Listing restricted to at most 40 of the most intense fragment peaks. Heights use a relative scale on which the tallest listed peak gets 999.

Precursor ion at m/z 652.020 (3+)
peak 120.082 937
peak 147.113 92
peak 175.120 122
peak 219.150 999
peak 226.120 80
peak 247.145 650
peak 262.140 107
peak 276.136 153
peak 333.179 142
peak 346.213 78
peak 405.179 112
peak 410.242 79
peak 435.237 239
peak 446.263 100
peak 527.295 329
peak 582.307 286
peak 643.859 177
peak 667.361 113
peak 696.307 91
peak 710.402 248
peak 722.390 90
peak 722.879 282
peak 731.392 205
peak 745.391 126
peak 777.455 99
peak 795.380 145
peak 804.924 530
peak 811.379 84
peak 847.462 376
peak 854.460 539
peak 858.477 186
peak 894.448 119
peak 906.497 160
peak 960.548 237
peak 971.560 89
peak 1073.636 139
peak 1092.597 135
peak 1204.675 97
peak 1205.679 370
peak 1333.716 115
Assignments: 175.12 (y1 +R); 435.24 (y3 +PY); 582.31 (y4 +F); 710.40 (y5 +K); 847.46 (y6 +H); 960.55 (y7 +L); 1073.64 (y8 +L); 1204.68 (y9 +M); 1333.72 (y10 +E); 667.36 (y10++); 731.39 (y11++ +Q); 804.92 (y12++ +F); 854.46 (y13++ +V); 247.15 (b2 +FV); 346.21 (b3 +V); 722.39 (y11-H2O++); 722.88 (y11-NH3++); 219.15 (a2); 276.14 (internal FQ); 405.18 (internal FQE); 120.08 (imm. F)
Suggested sequence: FVVFQEMLLHKFPYR
Confidence: high, 99%
Mods: none
Formula: C96H140N22O20S
Calculated monoisotopic mass: 1953.0335 Da
Bond coverage: 12 of 14
From protein: Sorting nexin-8 (SNX8, Q9Y5X2)
Location: 113-127
Organism: Homo sapiens
Precursor neutral mass: 1953.038 Da

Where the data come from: Source organism: Homo sapiens. Method used for fragmentation: HCD.